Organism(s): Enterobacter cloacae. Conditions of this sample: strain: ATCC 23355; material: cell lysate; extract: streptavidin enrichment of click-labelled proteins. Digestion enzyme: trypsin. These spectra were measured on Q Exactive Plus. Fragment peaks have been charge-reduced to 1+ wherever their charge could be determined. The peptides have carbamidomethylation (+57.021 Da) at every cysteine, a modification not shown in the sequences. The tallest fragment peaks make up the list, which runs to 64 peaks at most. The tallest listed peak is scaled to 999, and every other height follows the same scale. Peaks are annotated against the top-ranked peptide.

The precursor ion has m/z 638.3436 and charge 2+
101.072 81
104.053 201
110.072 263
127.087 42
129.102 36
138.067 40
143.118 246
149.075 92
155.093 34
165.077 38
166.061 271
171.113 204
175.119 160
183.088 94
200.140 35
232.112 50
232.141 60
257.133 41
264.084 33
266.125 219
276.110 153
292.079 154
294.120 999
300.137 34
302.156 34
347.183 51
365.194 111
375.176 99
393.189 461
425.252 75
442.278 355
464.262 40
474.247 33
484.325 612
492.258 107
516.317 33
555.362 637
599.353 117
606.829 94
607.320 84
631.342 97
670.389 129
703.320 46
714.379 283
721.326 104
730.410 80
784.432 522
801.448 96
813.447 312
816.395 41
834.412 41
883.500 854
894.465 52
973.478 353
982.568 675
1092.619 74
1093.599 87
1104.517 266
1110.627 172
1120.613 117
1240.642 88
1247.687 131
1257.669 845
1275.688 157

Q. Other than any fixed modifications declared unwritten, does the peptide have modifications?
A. Reportable modification: yes; formylation on the N-terminus.

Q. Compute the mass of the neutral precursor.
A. Subtract 1.00728 from the m/z and multiply the result by 2: 1274.673 Da.

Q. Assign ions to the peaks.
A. 175.119: y1, 232.141: y2, 442.278: y4, 555.362: y5, 670.389: y6, 784.432: y7, 883.500: y8, 982.568: y9, 1110.627: y10, 166.061: b1, 294.120: b2, 393.189: b3, 492.258: b4, 721.326: b6, 834.412: b7, 425.252: y4-NH3, 1092.619: y10-H2O, 1093.599: y10-NH3, 276.110: b2-H2O, 375.176: b3-H2O, 474.247: b4-H2O, 703.320: b6-H2O, 816.395: b7-H2O, 138.067: a1, 266.125: a2, 365.194: a3, 464.262: a4, 1275.688: p, 143.118: internal-LG-CO, 171.113: internal-LG, 101.072: imm Q, 110.072: imm H

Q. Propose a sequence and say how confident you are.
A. [+27.9949]-HQVVNDLPLGR
Confidence: very likely, 90%
Not ruled out: n/a

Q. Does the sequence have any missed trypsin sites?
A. Missed cleavages: none.

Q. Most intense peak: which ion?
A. m/z 294.120 = b2; the first 2 residues (HQ), charge 1+.

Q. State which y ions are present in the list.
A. y1, y2, y4, y5, y6, y7, y8, y9 and y10.

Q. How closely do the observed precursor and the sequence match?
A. Calculated m/z 638.3438 implies an error of -0.4 ppm.